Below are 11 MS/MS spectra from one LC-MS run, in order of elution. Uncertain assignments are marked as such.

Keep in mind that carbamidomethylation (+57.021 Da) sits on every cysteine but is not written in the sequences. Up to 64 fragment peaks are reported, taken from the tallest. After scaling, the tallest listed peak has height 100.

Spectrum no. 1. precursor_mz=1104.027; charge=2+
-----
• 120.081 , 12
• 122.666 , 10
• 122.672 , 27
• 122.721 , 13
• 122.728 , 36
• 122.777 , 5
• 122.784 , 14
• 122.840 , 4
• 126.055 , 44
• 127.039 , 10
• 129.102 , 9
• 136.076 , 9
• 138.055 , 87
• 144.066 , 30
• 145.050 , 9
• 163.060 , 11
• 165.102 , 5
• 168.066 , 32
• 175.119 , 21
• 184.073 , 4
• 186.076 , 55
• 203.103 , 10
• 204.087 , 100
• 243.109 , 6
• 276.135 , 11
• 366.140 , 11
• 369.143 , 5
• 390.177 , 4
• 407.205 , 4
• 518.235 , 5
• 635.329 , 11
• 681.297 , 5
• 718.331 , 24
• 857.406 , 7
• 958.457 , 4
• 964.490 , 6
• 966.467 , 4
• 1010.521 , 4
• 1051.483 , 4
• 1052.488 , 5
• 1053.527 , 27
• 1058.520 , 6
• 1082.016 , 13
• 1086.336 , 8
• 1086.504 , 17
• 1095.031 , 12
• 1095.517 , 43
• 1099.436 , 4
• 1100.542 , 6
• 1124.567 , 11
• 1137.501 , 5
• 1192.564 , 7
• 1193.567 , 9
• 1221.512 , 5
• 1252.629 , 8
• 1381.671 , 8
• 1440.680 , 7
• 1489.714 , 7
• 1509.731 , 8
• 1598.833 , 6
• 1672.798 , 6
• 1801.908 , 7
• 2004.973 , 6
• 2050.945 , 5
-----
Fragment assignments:
mz,ion
175.119,y_1
718.331,y_6
635.329,y_11^2
966.467,y_16^2
276.135,b_2
390.177,b_3
518.235,b_4
681.297,b_5
1137.501,b_9
1489.714,b_12
857.406,y_7-NH3
1053.527,y_9-NH3
1124.567,y_10-NH3
1252.629,y_11-NH3
1381.671,y_12-NH3
1509.731,y_13-NH3
1672.798,y_14-NH3
1095.031,parent-H2O^2
1095.517,parent-NH3^2
120.081,Imm-F
136.076,Imm-Y
Best candidate: FQNQYQEQAPVRPTGQCR, 90%
Share of listed intensity explained: 27%; Residues whose order the peaks leave open: F1-Q2, Q6-E7, Q8-A9, P10-R12, P13-C17

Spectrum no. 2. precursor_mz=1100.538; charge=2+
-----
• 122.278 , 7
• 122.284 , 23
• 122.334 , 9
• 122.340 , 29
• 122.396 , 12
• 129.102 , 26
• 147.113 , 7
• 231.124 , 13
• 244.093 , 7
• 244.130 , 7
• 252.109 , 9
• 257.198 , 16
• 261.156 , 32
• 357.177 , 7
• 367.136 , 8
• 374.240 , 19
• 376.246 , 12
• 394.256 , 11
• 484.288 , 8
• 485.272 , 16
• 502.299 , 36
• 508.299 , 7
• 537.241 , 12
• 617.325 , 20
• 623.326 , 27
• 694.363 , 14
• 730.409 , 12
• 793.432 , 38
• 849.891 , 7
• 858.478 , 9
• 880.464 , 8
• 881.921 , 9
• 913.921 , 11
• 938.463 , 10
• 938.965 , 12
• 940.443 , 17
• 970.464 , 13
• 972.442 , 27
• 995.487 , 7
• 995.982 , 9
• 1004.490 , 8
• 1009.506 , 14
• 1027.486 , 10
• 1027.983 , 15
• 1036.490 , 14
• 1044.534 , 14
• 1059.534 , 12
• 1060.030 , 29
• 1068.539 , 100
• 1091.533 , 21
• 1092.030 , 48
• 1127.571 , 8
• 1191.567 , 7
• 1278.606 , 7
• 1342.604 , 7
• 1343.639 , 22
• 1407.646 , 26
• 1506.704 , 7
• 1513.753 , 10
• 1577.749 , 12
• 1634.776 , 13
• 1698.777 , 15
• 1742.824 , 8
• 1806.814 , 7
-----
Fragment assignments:
mz,ion
147.113,y_1
261.156,y_2
374.240,y_3
502.299,y_4
617.325,y_5
730.409,y_6
1044.534,y_9
1191.567,y_10
1407.646,y_12
1506.704,y_13
1577.749,y_14
1806.814,y_16
972.442,y_17^2
1036.490,y_18^2
257.198,b_2
394.256,b_3
508.299,b_4
623.326,b_5
694.363,b_6
793.432,b_7
880.464,b_8
1009.506,b_9
1342.604,b_12
1698.777,b_15
849.891,b_15^2
913.921,b_16^2
970.464,b_17^2
1027.486,b_18^2
129.102,y_1-H2O
244.130,y_2-NH3
484.288,y_4-H2O
485.272,y_4-NH3
1127.571,y_10-CH4SO
1343.639,y_12-CH4SO
1513.753,y_14-CH4SO
1742.824,y_16-CH4SO
940.443,y_17-CH4SO^2
1004.490,y_18-CH4SO^2
1027.983,y_18-NH3^2
376.246,b_3-H2O
1278.606,b_12-CH4SO
1634.776,b_15-CH4SO
1068.539,parent-CH4SO^2
1091.533,parent-H2O^2
1092.030,parent-NH3^2
244.093,internal-DQ
252.109,internal-HN
357.177,internal-QLD
367.136,internal-HND
Best candidate: KKHNDAVSEM[Oxidation]GEQLDQLNK, 99%
Share of listed intensity explained: 80%; Residues whose order the peaks leave open: G11-E12

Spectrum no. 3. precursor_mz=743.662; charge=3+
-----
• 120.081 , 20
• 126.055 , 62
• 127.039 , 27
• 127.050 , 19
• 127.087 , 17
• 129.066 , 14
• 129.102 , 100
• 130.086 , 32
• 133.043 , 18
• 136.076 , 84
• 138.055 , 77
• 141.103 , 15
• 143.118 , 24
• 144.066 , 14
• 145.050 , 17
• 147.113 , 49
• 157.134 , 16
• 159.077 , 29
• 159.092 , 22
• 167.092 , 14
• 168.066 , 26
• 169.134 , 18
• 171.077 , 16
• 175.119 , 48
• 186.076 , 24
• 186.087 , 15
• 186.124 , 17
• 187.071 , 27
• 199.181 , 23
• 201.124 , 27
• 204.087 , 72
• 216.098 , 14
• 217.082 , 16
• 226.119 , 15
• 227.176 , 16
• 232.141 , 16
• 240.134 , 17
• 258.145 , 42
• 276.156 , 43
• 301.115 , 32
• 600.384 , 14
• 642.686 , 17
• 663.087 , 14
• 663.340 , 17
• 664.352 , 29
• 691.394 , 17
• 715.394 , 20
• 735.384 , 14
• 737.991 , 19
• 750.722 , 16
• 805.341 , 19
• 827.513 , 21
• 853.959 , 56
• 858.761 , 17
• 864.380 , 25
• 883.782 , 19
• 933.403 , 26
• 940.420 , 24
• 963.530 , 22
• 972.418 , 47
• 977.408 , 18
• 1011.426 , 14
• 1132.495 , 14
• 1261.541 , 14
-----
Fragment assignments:
mz,ion
147.113,y_1
276.156,y_2
1011.426,y_9
864.380,y_15^2
972.418,y_17^2
977.408,b_18^2
129.102,y_1-H2O
130.086,y_1-NH3
940.420,y_17-CH4SO^2
258.145,a_3
Best candidate: GDISEAEHIEHGM[Oxidation]SESLDEK, 90%
Share of listed intensity explained: 23%; Residues whose order the peaks leave open: G1-I3, S4-E5, A6-H11, G12-D18

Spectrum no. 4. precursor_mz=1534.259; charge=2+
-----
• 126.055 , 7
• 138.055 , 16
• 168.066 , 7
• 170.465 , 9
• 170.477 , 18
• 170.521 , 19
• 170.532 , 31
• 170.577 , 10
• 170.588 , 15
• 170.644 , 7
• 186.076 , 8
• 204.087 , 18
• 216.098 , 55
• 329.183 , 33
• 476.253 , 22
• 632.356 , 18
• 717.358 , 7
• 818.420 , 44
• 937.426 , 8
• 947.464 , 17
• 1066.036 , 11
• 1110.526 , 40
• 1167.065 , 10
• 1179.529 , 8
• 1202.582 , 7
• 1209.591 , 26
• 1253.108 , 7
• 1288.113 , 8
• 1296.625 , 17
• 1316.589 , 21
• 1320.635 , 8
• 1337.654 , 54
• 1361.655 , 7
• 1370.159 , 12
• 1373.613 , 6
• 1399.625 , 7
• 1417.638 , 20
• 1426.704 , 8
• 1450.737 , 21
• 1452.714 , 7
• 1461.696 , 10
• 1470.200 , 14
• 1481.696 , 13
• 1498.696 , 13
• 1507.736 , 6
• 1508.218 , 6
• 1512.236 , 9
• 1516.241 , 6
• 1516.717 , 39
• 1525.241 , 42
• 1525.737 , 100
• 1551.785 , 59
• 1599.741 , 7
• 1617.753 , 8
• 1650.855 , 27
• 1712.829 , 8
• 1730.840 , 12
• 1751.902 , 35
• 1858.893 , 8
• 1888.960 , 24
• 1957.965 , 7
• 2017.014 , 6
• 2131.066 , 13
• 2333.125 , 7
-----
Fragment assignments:
mz,ion
632.356,y_5
818.420,y_7
947.464,y_8
1110.526,y_9
1209.591,y_10
1337.654,y_11
1450.737,y_12
1551.785,y_13
1650.855,y_14
1751.902,y_15
1888.960,y_16
2017.014,y_17
2131.066,y_18
1066.036,y_18^2
2333.125,y_20
1167.065,y_20^2
1202.582,y_21^2
1253.108,y_22^2
1370.159,y_24^2
1426.704,y_25^2
216.098,b_2
329.183,b_3
476.253,b_4
937.426,b_9
1179.529,b_11
1316.589,b_12
1417.638,b_13
1516.717,b_14
1617.753,b_15
1730.840,b_16
1858.893,b_17
1957.965,b_18
1296.625,b_23^2
1320.635,y_11-NH3
1361.655,y_24-NH3^2
717.358,b_7-H2O
1399.625,b_13-H2O
1498.696,b_14-H2O
1599.741,b_15-H2O
1712.829,b_16-H2O
1288.113,b_23-NH3^2
1525.241,parent-H2O^2
1525.737,parent-NH3^2
Best candidate: SQIFSTASDNQHTVTIQVYEGERPMTK, 99%
Share of listed intensity explained: 79%; Residues whose order the peaks leave open: S1-Q2, S8-D9, G21-E22, P24-K27

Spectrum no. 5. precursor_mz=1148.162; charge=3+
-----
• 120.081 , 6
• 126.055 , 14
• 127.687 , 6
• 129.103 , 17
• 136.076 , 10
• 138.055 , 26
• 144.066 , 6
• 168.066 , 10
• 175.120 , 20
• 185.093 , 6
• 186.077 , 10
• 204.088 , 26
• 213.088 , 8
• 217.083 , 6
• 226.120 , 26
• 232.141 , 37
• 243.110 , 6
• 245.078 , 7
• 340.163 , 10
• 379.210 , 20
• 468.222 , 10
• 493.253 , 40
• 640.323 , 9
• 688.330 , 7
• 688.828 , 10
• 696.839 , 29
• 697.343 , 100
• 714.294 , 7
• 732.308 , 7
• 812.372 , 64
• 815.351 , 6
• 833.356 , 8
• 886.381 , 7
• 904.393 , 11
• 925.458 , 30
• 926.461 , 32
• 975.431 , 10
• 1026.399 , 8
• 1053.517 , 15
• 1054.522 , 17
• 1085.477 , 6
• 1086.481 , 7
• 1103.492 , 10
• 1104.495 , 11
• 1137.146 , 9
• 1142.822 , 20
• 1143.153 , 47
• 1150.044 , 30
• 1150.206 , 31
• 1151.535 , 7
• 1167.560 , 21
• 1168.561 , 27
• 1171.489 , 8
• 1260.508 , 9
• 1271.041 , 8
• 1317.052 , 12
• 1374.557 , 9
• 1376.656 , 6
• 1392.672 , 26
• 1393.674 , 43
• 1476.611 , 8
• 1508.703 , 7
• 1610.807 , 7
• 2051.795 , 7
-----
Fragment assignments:
mz,ion
175.120,y_1
232.141,y_2
379.210,y_3
493.253,y_4
640.323,y_5
697.343,y_6
812.372,y_7
925.458,y_8
1053.517,y_9
1167.560,y_10
1392.672,y_12
696.839,y_12^2
732.308,b_6
833.356,b_7
904.393,b_8
975.431,b_9
1103.492,b_10
688.330,y_12-NH3^2
213.088,b_2-H2O
714.294,b_6-H2O
815.351,b_7-H2O
886.381,b_8-H2O
1085.477,b_10-H2O
217.083,internal-SE
226.120,internal-PQ
243.110,internal-QN
245.078,internal-ED
340.163,internal-PQN
468.222,internal-PQNQ
120.081,Imm-F
688.828,y_12-NH3^2 isotope
926.461,y_8 isotope
1054.522,y_9 isotope
1086.481,b_10-H2O isotope
1104.495,b_10 isotope
1168.561,y_10 isotope
1393.674,y_12 isotope
Best candidate: ETEDKETAAQSEEEDENDPQNQIDGFNFGR, 99%
Share of listed intensity explained: 66%; Residues whose order the peaks leave open: E1-E6, S11-D18, P19-Q20

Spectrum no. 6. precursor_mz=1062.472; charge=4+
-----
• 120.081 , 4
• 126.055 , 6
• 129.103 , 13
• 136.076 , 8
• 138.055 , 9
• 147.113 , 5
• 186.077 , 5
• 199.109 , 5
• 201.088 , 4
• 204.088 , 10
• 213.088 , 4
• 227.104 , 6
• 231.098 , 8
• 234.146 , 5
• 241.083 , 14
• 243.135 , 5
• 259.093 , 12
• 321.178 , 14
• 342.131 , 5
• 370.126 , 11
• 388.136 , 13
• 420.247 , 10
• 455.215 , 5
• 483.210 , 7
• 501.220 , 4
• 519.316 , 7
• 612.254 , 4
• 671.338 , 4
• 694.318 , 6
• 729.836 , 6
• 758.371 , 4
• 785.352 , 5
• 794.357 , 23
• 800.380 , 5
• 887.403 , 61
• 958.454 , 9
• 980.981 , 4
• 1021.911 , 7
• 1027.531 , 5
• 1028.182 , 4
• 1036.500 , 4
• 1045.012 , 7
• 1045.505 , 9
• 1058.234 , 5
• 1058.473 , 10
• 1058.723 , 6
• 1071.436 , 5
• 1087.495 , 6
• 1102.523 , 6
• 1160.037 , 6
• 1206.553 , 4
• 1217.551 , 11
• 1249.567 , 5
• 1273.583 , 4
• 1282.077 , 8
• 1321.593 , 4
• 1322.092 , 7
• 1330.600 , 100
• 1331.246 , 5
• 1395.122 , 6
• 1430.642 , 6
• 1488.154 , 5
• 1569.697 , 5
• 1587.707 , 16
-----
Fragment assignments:
mz,ion
147.113,y_1
234.146,y_2
321.178,y_3
420.247,y_4
519.316,y_5
980.981,y_17^2
1045.012,y_18^2
1102.523,y_19^2
1160.037,y_20^2
1217.551,y_21^2
1282.077,y_22^2
1330.600,y_23^2
887.403,y_23^3
1395.122,y_24^2
1430.642,y_25^2
1488.154,y_26^2
1206.553,y_32^3
1249.567,y_33^3
259.093,b_2
388.136,b_3
501.220,b_4
694.318,b_12^2
729.836,b_13^2
1587.707,b_14
794.357,b_14^2
129.103,y_1-H2O
1036.500,y_18-NH3^2
1321.593,y_23-H2O^2
1322.092,y_23-NH3^2
241.083,b_2-H2O
370.126,b_3-H2O
483.210,b_4-H2O
612.254,b_5-H2O
1569.697,b_14-H2O
785.352,b_14-H2O^2
1071.436,b_19-NH3^2
231.098,a_2
199.109,internal-EP-CO
201.088,internal-AE
227.104,internal-EP
243.135,internal-EI
342.131,internal-PED
1045.505,y_18^2 isotope
Best candidate: EEEIESAKENLDAEPEDDDQNEENRLEEAEEVVVSSK, 99%
Share of listed intensity explained: 79%; Residues whose order the peaks leave open: S6-L11, N21-V32

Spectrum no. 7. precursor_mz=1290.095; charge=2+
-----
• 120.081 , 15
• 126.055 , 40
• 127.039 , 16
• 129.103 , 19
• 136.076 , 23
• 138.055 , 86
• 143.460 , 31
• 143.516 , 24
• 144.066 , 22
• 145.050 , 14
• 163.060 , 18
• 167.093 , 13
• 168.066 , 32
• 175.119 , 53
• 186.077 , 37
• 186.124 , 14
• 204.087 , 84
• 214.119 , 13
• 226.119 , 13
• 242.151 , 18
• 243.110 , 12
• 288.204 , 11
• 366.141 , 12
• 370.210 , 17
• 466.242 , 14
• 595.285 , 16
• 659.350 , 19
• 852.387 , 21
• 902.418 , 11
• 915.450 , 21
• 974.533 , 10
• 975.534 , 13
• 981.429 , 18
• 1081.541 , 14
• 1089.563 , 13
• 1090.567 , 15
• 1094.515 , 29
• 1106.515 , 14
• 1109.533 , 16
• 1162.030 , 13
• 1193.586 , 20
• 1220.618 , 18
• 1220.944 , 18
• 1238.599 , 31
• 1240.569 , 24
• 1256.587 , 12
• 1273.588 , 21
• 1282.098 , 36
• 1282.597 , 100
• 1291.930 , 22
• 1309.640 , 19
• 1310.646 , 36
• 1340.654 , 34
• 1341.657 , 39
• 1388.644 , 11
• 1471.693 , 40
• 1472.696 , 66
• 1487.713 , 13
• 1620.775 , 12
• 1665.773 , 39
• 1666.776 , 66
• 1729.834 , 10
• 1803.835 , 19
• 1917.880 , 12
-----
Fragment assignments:
mz,ion
175.119,y_1
288.204,y_2
659.350,y_5
974.533,y_8
1089.563,y_9
1309.640,y_11
1472.696,y_12
214.119,b_2
1803.835,y_15-NH3
902.418,y_15-NH3^2
186.124,a_2
120.081,Imm-F
136.076,Imm-Y
1090.567,y_9 isotope
Best candidate: NVNQTDSSNFYGYDTTIQNELR, 90%
Share of listed intensity explained: 19%; Residues whose order the peaks leave open: N1-V2, N3-F10, G12-Y13, T15-I17, Q18-E20

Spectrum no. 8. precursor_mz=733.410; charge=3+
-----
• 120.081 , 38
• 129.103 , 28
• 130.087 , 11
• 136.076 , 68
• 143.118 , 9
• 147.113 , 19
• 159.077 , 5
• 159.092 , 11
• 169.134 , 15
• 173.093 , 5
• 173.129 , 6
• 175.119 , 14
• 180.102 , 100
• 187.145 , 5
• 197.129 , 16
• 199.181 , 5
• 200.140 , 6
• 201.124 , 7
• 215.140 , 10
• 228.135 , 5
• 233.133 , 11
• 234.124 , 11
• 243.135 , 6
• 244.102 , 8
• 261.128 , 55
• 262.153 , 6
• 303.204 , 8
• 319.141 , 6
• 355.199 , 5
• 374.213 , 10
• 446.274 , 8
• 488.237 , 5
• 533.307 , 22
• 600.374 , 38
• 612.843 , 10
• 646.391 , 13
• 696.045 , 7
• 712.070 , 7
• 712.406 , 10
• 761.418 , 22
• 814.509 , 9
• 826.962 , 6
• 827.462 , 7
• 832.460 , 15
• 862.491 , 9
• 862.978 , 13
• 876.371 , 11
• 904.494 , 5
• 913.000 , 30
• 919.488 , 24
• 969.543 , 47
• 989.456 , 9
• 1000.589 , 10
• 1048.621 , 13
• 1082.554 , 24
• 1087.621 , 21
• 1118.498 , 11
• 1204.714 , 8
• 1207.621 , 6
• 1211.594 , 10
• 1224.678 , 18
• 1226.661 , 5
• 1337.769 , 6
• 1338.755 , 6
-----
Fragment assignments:
mz,ion
147.113,y_1
303.204,y_3
600.374,y_6
814.509,y_8
1000.589,y_9
1087.621,y_10
1224.678,y_11
612.843,y_11^2
1337.769,y_12
826.962,y_15^2
913.000,y_17^2
969.543,y_18^2
261.128,b_2
374.213,b_3
129.103,y_1-H2O
130.087,y_1-NH3
904.494,y_17-NH3^2
197.129,b_2-CH4SO
233.133,a_2
712.070,parent-CH4SO^3
355.199,internal-PSLG
159.092,Imm-W
712.406,parent-CH4SO^3 isotope
827.462,y_15^2 isotope
Best candidate: IM[Oxidation]ITATDVIHSWTIPSLGVK, 99%
Share of listed intensity explained: 41%; Residues whose order the peaks leave open: I1-M2, T4-A5, T6-V8, T13-I14, P15-L17, G18-V19

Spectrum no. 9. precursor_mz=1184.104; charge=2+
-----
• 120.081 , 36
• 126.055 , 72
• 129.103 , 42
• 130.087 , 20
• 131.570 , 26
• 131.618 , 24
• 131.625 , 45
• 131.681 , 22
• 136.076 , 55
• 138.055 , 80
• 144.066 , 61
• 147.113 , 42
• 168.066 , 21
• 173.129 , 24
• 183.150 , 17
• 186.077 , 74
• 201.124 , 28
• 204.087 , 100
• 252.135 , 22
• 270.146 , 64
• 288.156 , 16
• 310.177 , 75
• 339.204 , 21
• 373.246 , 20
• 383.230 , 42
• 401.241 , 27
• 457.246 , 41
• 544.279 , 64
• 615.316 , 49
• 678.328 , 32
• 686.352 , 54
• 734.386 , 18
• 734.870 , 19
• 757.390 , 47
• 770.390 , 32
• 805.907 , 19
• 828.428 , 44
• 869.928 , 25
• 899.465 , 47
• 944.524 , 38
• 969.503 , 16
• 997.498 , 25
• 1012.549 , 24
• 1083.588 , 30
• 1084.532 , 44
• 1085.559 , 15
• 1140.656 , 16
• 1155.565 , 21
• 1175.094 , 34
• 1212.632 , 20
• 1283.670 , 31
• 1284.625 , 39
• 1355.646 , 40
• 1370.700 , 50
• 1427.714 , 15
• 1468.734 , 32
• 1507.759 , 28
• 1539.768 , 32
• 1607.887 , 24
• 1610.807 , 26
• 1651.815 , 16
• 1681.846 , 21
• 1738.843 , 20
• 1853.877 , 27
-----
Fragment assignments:
mz,ion
147.113,y_1
310.177,y_2
457.246,y_3
544.279,y_4
615.316,y_5
686.352,y_6
757.390,y_7
828.428,y_8
899.465,y_9
1012.549,y_10
1083.588,y_11
1212.632,y_12
1283.670,y_13
1370.700,y_14
1507.759,y_15
1651.815,y_17
1738.843,y_18
869.928,y_18^2
1853.877,y_19
201.124,b_2
288.156,b_3
401.241,b_4
997.498,b_10
1084.532,b_11
1155.565,b_12
1355.646,b_14
678.328,b_14^2
1468.734,b_15
734.870,b_15^2
1539.768,b_16
770.390,b_16^2
1610.807,b_17
805.907,b_17^2
1681.846,b_18
129.103,y_1-H2O
130.087,y_1-NH3
270.146,b_3-H2O
383.230,b_4-H2O
173.129,a_2
373.246,a_4
969.503,a_10
1175.094,parent-H2O^2
120.081,Imm-F
136.076,Imm-Y
Best candidate: VTSLIDSGSHSAEALAAAAASFYK, 99%
Share of listed intensity explained: 67%; Residues whose order the peaks leave open: V1-T2, G8-S9

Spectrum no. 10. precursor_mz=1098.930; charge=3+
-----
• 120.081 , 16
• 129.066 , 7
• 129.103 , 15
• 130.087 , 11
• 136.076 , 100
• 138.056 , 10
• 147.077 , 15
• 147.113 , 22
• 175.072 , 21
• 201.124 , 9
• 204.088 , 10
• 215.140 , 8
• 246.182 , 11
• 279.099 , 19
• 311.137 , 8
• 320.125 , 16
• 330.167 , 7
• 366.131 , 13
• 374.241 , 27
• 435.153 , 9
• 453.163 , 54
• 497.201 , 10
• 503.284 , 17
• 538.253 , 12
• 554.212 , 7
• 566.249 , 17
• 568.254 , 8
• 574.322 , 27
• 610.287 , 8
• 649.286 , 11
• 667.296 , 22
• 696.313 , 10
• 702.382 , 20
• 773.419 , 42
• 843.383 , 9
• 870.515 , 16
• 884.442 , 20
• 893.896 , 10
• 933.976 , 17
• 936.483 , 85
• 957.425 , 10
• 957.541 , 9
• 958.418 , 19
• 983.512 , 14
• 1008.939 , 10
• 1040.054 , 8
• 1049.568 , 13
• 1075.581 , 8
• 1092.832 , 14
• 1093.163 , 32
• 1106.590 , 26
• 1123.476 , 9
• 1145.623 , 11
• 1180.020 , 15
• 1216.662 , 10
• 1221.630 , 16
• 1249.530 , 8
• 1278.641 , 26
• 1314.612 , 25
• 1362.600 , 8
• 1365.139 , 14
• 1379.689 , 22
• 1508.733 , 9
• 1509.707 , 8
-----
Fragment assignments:
mz,ion
147.113,y_1
870.515,y_8
957.541,y_9
1145.623,y_11
1216.662,y_12
311.137,b_3
497.201,b_5
610.287,b_6
884.442,b_16^2
933.976,b_17^2
983.512,b_18^2
1040.054,b_19^2
1075.581,b_20^2
129.103,y_1-H2O
130.087,y_1-NH3
Best candidate: [Gln->pyro-Glu]-QAQGELLLEHLQHTGEVVLASTSPQGQTVIK, 90%
Share of listed intensity explained: 17%; Residues whose order the peaks leave open: Q1-Q3, G4-E5, L7-E16, S21-T22, P24-I30

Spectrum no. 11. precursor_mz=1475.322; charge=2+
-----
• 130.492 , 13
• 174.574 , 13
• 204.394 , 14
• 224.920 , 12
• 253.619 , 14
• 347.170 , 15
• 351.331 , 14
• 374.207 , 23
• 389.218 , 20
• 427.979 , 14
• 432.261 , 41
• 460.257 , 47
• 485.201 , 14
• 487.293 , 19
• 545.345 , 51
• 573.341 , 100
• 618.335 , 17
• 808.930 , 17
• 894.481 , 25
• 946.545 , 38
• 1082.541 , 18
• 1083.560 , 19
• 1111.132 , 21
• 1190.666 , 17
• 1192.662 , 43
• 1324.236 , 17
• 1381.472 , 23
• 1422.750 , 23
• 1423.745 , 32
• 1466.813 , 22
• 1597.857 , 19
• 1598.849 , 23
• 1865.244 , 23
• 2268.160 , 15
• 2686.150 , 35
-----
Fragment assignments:
mz,ion
460.257,b_5
573.341,b_6
946.545,b_9
1190.666,b_11
1466.813,b_13
1597.857,b_14
432.261,a_5
545.345,a_6
374.207,internal-IPY
389.218,internal-IAFG
487.293,internal-IPYI
618.335,internal-PYIIM
1598.849,b_14 isotope
Best candidate: AIAFGIPYIIMLYMGIQVILYYVTAL, 60%

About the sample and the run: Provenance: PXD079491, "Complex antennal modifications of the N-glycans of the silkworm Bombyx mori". This one is from Bombyx mori. Silkworm proteins, HILIC-enriched and trypsin-digested in solution (or gel bands in-gel digested), run on an Ultimate 3000 nano-HPLC with PepMap precolumn and a Q Exactive HF by LC-MS/MS. Conditions of this sample: extract: HILIC glycopeptide enrichment, trypsin in-solution digest. The sample was digested using trypsin. Recorded with HCD fragmentation (instrument: Q Exactive HF).